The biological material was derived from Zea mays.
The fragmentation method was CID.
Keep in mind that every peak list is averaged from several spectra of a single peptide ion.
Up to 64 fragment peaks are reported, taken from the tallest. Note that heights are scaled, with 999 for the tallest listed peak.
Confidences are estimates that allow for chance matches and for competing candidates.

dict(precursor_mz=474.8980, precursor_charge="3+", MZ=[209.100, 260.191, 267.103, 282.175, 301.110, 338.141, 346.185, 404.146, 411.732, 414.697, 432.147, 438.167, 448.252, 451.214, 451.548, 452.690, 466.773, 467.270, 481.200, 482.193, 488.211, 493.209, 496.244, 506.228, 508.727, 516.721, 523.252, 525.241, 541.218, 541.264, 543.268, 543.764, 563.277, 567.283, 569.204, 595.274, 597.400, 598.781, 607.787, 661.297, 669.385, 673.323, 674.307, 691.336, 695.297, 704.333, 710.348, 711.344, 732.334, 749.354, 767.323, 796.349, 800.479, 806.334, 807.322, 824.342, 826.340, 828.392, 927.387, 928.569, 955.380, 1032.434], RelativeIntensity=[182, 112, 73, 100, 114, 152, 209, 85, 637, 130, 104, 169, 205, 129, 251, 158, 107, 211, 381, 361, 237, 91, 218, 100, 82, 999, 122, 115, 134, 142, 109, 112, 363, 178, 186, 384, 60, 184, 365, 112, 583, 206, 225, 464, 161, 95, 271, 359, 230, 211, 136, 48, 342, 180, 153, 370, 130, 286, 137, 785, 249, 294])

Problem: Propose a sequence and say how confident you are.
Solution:
1. AHESGIHQDGMLK (0.99)

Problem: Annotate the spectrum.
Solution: 209.10: b2 | 260.19: y2 | 267.10: internal HE | 301.11: internal QDG | 338.14: b3 | 414.70: y7²⁺ | 432.15: internal QDGM | 438.17: internal HQDG | 448.25: y4 | 451.21: y12³⁺ | 482.19: b5 | 488.21: b9²⁺ | 516.72: b10²⁺ | 543.27: y10²⁺ | 543.76: y10²⁺ M+1 | 563.28: y5 | 567.28: a6 | 595.27: b6 | 598.78: y11-H2O²⁺ | 607.79: y11²⁺ | 673.32: y6-H2O | 674.31: y6-NH3 | 691.34: y6 | 704.33: a7 | 732.33: b7 | 828.39: y7 | 1032.43: b10